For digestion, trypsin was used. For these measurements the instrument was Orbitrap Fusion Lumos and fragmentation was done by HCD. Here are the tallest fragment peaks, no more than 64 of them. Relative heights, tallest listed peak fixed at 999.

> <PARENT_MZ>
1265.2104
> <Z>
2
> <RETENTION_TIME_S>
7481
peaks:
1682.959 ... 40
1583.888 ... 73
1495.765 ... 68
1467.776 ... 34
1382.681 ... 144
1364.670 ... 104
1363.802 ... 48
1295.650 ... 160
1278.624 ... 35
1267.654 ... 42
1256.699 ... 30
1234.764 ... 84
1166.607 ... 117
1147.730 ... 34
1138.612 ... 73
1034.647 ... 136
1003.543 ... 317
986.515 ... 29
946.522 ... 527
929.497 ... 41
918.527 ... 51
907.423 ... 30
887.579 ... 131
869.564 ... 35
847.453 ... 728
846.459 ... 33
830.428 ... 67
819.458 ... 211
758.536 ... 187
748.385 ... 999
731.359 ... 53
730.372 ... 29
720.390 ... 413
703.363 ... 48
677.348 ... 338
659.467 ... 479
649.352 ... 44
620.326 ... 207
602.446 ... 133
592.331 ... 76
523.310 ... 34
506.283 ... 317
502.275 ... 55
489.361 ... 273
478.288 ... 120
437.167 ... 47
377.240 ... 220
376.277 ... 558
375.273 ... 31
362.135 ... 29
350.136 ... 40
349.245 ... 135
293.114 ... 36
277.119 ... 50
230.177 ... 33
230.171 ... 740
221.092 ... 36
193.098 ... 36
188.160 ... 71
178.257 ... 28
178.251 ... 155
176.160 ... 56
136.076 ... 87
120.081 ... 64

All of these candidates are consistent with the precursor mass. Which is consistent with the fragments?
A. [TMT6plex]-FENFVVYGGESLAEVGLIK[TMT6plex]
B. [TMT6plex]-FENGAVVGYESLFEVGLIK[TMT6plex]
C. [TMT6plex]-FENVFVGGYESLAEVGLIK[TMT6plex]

Candidate B. Matches among the b and y ions: 9 for A, 24 for B and 9 for C.

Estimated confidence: confident, 99%
Peak assignments:
- 120.081: F immonium
- 136.076: Y immonium
- 193.098: GY-28 internal
- 221.092: GY internal
- 230.171: tag ion
- 277.119: FE internal
- 293.114: YE internal
- 349.245: a_1
- 350.136: GYE internal
- 376.277: y_1
- 377.240: b_1
- 437.167: GYES internal
- 478.288: a_2
- 489.361: y_2
- 506.283: b_2
- 592.331: a_3
- 602.446: y_3
- 620.326: b_3
- 649.352: a_4
- 659.467: y_4
- 677.348: b_4
- 720.390: a_5
- 730.372: b_5-18
- 731.359: b_5-17
- 748.385: b_5
- 758.536: y_5
- 819.458: a_6
- 830.428: b_6-17
- 847.453: b_6
- 869.564: y_6-18
- 887.579: y_6
- 918.527: y_15-17^2
- 929.497: b_7-17
- 946.522: b_7
- 986.515: b_8-17
- 1003.543: b_8
- 1034.647: y_7
- 1138.612: a_9
- 1147.730: y_8
- 1166.607: b_9
- 1234.764: y_9
- 1256.699: precursor-17^2
- 1267.654: a_10
- 1278.624: b_10-17
- 1295.650: b_10
- 1363.802: y_10
- 1364.670: b_11-18
- 1382.681: b_11
- 1467.776: a_12
- 1495.765: b_12
- 1583.888: y_12
- 1682.959: y_13